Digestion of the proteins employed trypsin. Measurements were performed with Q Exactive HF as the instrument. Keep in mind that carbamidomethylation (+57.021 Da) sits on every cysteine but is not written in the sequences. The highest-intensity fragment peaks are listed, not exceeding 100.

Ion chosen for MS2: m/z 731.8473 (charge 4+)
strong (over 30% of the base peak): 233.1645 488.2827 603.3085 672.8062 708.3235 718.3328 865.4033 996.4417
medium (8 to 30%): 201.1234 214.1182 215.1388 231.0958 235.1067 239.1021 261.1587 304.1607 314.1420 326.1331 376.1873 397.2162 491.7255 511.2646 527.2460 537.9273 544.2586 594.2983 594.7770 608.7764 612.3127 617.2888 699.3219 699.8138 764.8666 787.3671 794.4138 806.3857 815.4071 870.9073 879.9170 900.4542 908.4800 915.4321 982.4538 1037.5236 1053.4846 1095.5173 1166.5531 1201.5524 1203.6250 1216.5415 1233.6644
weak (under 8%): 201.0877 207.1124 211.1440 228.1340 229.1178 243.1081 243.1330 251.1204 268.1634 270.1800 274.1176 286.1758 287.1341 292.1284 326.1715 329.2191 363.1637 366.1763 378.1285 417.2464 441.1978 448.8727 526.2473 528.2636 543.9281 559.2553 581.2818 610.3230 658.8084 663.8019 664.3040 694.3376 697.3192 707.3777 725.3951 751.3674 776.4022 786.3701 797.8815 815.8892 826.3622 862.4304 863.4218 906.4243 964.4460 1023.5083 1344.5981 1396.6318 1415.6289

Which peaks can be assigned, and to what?
b13++ at 708.3235, y7 at 865.4033, y8 at 996.4417, b12++ at 672.8062, y6 at 718.3328, y4 at 488.2827, y5 at 603.3085, b10++ at 527.2460, y9 at 1095.5173, b15-H2O++ at 806.3857, b14++ at 764.8666, b11++ at 608.7764, b17++ at 915.4321, b16-H2O++ at 870.9073, a2 at 201.1234, b10 at 1053.4846, int. TE at 231.0958, b16++ at 879.9170, int. LT at 215.1388, y10 at 1166.5531, b13-H2O++ at 699.3219, b9++ at 491.7255, int. AY at 235.1067, b13-NH3++ at 699.8138, b11 at 1216.5415, b9 at 982.4538, y2 at 304.1607, b15+++ isotope at 544.2586, int. ALT-H2O at 268.1634, b15+++ at 543.9281, b9-H2O at 964.4460, int. GVA at 228.1340, b12-H2O++ isotope at 664.3040, b12+++ at 448.8727, int. YQ at 292.1284, y12 at 1396.6318, b12 at 1344.5981, b12-H2O++ at 663.8019, b2 at 229.1178, int. IE at 243.1330, int. AY-CO at 207.1124, b7 at 826.3622, b6 at 697.3192, int. AYQ at 363.1637, y2-NH3 at 287.1341, int. FDD at 378.1285, int. ALT at 286.1758, y3 at 417.2464, b13 at 1415.6289, b3 at 366.1763, b17-H2O++ at 906.4243, int. EA at 201.0877

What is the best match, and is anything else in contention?
IDHGHHEGVAYQALTEAVMFDDAIER
Posterior probability: 0.99

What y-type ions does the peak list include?
y2, y3, y4, y5, y6, y7, y8, y9, y10 and y12.